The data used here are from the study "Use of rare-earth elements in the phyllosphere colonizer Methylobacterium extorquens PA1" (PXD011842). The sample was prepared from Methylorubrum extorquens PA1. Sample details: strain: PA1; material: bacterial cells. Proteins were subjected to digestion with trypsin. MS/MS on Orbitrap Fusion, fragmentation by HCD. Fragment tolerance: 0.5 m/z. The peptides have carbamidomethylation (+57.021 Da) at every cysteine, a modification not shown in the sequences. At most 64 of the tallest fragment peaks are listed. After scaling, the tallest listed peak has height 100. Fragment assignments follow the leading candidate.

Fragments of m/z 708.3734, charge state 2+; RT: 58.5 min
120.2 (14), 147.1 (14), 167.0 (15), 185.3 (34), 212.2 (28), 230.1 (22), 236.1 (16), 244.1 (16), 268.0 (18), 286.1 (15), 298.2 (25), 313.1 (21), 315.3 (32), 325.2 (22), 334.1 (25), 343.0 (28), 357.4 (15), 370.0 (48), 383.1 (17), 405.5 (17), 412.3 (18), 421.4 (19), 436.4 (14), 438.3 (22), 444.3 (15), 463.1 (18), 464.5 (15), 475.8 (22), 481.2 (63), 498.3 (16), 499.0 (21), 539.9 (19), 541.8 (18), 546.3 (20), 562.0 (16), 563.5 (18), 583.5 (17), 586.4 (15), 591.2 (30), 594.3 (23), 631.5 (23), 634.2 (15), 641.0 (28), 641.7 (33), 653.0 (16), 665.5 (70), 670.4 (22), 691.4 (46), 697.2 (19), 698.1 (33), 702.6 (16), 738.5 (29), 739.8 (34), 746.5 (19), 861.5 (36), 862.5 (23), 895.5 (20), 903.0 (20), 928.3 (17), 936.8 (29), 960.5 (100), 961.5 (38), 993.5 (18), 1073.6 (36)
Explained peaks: 631.5: y5+, 746.5: y6+, 861.5: y7+, 960.5: y8+, 481.2: y8++, 1073.6: y9+, 230.1: b3+, 670.4: b7+, 212.2: b3-H2O+, 325.2: b4-H2O+, 438.3: b5-H2O+, 315.3: a4+, 862.5: y7+ M+1, 961.5: y8+ M+1
Possible identities:
1. GTALLVDDEEVVR 0.99
Formula: C60H102N16O23
Theoretical neutral mass: 1414.7304 Da
Precursor mass error: +1.3 ppm
Protein: histidine kinase (KEC54_07655, A0AAX3WJ83)
Location: 1050-1062
Precursor neutral mass: 1414.732 Da
Order not fixed by the main ion series: G1-A3, E9-R13